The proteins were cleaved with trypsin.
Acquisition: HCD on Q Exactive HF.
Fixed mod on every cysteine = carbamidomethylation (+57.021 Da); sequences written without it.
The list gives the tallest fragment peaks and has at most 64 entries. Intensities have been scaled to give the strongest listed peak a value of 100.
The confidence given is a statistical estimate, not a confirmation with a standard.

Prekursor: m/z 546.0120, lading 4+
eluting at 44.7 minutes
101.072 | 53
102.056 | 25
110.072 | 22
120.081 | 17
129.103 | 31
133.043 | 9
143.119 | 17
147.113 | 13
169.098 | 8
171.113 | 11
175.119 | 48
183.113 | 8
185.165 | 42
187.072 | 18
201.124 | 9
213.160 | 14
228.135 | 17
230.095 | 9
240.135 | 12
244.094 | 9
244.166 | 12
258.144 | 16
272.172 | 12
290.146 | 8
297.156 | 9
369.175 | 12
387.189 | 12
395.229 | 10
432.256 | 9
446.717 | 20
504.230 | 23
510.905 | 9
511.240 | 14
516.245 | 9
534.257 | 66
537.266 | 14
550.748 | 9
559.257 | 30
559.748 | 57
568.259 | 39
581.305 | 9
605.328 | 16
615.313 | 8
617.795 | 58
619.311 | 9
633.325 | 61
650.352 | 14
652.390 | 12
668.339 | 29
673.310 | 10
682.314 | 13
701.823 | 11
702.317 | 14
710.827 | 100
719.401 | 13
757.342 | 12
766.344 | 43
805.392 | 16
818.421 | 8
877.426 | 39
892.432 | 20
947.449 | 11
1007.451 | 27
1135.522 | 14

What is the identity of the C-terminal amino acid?
The residue is arginine (R).

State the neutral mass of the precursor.
The value is 2180.019 Da, the product of (m/z − 1.00728) and 4.

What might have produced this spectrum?
KEEFVQGEVQDSHSYKDR (99%)

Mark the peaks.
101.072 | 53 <Imm-Q>
102.056 | 25 <Imm-E>
110.072 | 22 <Imm-H>
120.081 | 17 <Imm-F>
129.103 | 31 <unknown>
133.043 | 9 <unknown>
143.119 | 17 <unknown>
147.113 | 13 <unknown>
169.098 | 8 <unknown>
171.113 | 11 <unknown>
175.119 | 48 <y1>
183.113 | 8 <unknown>
185.165 | 42 <unknown>
187.072 | 18 <internal-GE>
201.124 | 9 <unknown>
213.160 | 14 <unknown>
228.135 | 17 <internal-VQ>
230.095 | 9 <unknown>
240.135 | 12 <b2-H2O>
244.094 | 9 <internal-QD>
244.166 | 12 <unknown>
258.144 | 16 <b2>
272.172 | 12 <unknown>
290.146 | 8 <y2>
297.156 | 9 <unknown>
369.175 | 12 <b3-H2O>
387.189 | 12 <b3>
395.229 | 10 <unknown>
432.256 | 9 <unknown>
446.717 | 20 <y7++>
504.230 | 23 <y8++>
510.905 | 9 <unknown>
511.240 | 14 <unknown>
516.245 | 9 <b4-H2O>
534.257 | 66 <b4>
537.266 | 14 <unknown>
550.748 | 9 <unknown>
559.257 | 30 <y9-H2O++>
559.748 | 57 <y9-NH3++>
568.259 | 39 <y9++>
581.305 | 9 <y4>
605.328 | 16 <a5>
615.313 | 8 <b5-H2O>
617.795 | 58 <y10++>
619.311 | 9 <unknown>
633.325 | 61 <b5>
650.352 | 14 <unknown>
652.390 | 12 <unknown>
668.339 | 29 <y5>
673.310 | 10 <y11-H2O++>
682.314 | 13 <y11++>
701.823 | 11 <y12-H2O++>
702.317 | 14 <y12-NH3++>
710.827 | 100 <y12++>
719.401 | 13 <unknown>
757.342 | 12 <b13++>
766.344 | 43 <y13-NH3++>
805.392 | 16 <y6>
818.421 | 8 <unknown>
877.426 | 39 <unknown>
892.432 | 20 <y7>
947.449 | 11 <b8>
1007.451 | 27 <y8>
1135.522 | 14 <y9>

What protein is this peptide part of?
Vesicular glutamate transporter 2 (SLC17A6, Q9P2U8), residues 561 to 578.

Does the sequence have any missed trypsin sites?
2 left uncut: after K1 and K16.

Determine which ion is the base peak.
That peak, m/z 710.827, is y12++: the last 12 residues (GEVQDSHSYKDR), charge 2+.